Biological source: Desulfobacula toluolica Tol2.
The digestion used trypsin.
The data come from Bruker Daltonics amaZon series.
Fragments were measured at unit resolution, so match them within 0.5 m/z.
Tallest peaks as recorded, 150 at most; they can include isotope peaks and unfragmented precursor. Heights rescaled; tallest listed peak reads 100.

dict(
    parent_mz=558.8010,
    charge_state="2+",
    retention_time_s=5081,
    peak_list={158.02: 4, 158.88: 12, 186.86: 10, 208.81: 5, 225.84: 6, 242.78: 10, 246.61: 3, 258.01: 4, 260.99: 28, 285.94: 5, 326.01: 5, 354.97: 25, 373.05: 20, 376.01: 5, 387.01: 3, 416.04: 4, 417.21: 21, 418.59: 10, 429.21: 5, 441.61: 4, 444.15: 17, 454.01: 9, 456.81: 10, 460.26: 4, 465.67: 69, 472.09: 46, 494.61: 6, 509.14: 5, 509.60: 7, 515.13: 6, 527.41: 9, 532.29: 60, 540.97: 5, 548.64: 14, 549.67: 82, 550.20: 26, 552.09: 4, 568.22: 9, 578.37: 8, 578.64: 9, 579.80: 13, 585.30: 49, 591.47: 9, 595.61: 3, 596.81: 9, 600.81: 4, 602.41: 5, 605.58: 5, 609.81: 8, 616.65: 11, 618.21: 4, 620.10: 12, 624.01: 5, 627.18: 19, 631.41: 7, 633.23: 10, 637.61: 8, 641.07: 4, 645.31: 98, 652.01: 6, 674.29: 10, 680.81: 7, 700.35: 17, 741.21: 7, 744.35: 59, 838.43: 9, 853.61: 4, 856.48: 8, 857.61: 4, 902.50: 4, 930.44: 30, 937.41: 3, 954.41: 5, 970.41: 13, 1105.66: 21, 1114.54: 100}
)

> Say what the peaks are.
260.99 → y2 +NK
417.21 → y4 +GV
532.29 → y5 +D
645.31 → y6 +I
744.35 → y7 +V
930.44 → y8 +W
465.67 → y8²⁺
373.05 → b3 +VSW
472.09 → b4 +V
585.30 → b5 +I
700.35 → b6 +D
856.48 → b8 +GV
970.41 → b9 +N
515.13 → y5-NH3
456.81 → y8-H2O²⁺
838.43 → b8-H2O
444.15 → a4
549.67 → precursor-H2O²⁺
158.88 → imm. W
857.61 → b8+i

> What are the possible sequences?
1. VSWVIDGVNK, 99%

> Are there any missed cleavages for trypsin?
There are none.

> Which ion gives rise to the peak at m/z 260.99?
You are looking at y2 at m/z 260.99, which corresponds to the last 2 residues (NK), charge 1+.

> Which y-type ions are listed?
y2, y4, y5, y6, y7 and y8.

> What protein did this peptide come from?
PurH2: phosphoribosylaminoimidazolecarboxamide formyltransferase (purH2, K0NH39), residues 39 to 48.